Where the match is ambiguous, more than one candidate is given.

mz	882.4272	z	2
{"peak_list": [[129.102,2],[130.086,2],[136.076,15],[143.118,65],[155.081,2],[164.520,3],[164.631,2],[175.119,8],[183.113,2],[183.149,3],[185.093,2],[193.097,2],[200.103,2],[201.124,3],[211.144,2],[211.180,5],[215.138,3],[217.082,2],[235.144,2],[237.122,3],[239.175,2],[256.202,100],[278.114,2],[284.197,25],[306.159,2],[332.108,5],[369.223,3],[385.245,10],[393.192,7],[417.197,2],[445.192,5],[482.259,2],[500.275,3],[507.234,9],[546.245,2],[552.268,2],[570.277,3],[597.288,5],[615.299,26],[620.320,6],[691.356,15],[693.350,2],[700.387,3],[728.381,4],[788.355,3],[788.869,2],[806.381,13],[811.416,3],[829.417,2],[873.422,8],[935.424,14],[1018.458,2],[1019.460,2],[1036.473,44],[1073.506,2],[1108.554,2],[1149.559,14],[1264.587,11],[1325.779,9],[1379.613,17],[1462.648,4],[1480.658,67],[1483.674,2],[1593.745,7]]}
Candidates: {"[Carbamidomethyl]-LLTDDITEDALNSMR": "75%"}
Neutral mass: 1762.840 Da
Annotated peaks:
ion	m/z
y1+ +R	175.12
y2+ +M	306.16
y3+ +S	393.19
y4+ +N	507.23
y5+ +L	620.32
y6+ +A	691.36
y7+ +D	806.38
y8+ +E	935.42
y9+ +T	1036.47
y10+ +I	1149.56
y11+ +D	1264.59
y12+ +D	1379.61
y13+ +T	1480.66
y14+ +L	1593.75
b2+ +[Carbamidomethyl]-LL	284.20
b3+ +T	385.25
b4+ +D	500.28
b5+ +D	615.30
b6+ +I	728.38
b9+ +TED	1073.51
y9-H2O+	1018.46
y13-H2O+	1462.65
y14-NH3++	788.87
b4-H2O+	482.26
b5-H2O+	597.29
b7-H2O+	811.42
a1+	143.12
a2+	256.20
a6+	700.39
prec-H2O++	873.42
int(LT)	215.14
int(TD)	217.08
int(TDD)	332.11
int(LTDD)	445.19
y9-H2O+ 13C	1019.46

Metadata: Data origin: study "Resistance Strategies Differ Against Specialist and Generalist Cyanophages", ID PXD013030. Protease used: trypsin. Note that the data were acquired on Q Exactive with HCD fragmentation.